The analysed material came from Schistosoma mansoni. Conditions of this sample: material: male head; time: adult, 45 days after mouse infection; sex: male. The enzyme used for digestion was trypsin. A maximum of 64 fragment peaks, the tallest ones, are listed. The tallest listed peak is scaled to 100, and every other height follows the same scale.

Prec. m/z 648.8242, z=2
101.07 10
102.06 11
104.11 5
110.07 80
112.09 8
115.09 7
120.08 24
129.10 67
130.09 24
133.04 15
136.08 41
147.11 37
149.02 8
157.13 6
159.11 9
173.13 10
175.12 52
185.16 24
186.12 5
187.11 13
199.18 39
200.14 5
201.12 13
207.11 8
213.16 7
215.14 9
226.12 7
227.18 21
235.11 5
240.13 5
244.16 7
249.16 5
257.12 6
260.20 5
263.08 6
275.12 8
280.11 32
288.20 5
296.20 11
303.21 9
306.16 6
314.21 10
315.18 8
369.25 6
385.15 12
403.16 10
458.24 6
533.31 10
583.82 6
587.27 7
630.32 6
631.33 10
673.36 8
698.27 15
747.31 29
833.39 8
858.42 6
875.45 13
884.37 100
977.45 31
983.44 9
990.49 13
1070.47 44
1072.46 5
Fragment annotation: y7 (884.37), immonium H (110.07), y9 (1070.47), a2 (199.18), y6 (747.31), b2 (227.18), immonium C(cam) (133.04), y2 (187.11), b3-H2O (296.20), immonium E (102.06), b3 (314.21), y8 (983.44), immonium R-NH3 (112.09), y5 (587.27), y4 (458.24)
ID: LISVHC[Carbamidomethyl]ERDPA
ID confidence: confident
Elemental formula: C54H89N17O18S
Monoisotopic mass: 1295.6292 Da
Intensity explained: 38%
Backbone bonds with an ion: 7 of 10
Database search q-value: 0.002
Order not fixed by the main ion series: R8-D9, P10-A11